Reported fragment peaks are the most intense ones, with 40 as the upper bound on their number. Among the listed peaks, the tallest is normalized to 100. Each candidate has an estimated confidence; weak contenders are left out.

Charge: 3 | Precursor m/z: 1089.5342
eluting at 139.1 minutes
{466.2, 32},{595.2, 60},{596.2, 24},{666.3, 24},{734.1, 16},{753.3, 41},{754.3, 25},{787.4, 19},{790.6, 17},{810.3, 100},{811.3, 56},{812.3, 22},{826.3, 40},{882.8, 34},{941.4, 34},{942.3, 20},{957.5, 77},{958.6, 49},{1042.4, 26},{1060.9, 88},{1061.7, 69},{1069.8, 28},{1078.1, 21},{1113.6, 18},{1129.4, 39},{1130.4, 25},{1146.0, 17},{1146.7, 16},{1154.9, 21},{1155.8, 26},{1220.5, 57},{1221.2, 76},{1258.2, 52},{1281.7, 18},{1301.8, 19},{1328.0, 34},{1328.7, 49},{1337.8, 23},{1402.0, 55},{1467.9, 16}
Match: [TMT6plex]-NDLSQGIQPVQGLALC[Carbamidomethyl]TLSTMGSAEMC[Carbamidomethyl]R
Reliability: highly likely, 90%
Chemical formula: C131[13C]4H229N38[15N]O46S4
Calculated monoisotopic mass: 3265.5766 Da
Share of listed intensity explained: 64%
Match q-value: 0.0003
Taxon: Homo sapiens
Fragment assignments:
{466.2, 32} y3,{595.2, 60} y4,{596.2, 24} y4 M+1,{666.3, 24} y5,{734.1, 16} b12^2,{753.3, 41} y6,{754.3, 25} y6 M+1,{787.4, 19} b5,{790.6, 17} b13^2,{810.3, 100} y7,{811.3, 56} y7 M+1,{812.3, 22} none,{826.3, 40} b14^2,{882.8, 34} b15^2,{941.4, 34} y8,{942.3, 20} y8 M+1,{957.5, 77} b7,{958.6, 49} b7 M+1,{1042.4, 26} y9,{1060.9, 88} b18-18^2,{1061.7, 69} none,{1069.8, 28} b18^2,{1078.1, 21} none,{1113.6, 18} none,{1129.4, 39} y10,{1130.4, 25} y10 M+1,{1146.0, 17} none,{1146.7, 16} none,{1154.9, 21} none,{1155.8, 26} y21^2,{1220.5, 57} none,{1221.2, 76} none,{1258.2, 52} none,{1281.7, 18} b10,{1301.8, 19} none,{1328.0, 34} b24-18^2,{1328.7, 49} none,{1337.8, 23} none,{1402.0, 55} none,{1467.9, 16} none

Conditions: The sample was taken from Homo sapiens. Protease: trypsin. Acquired on Orbitrap Fusion Lumos with CID. Fragment m/z values are accurate only to about 0.5.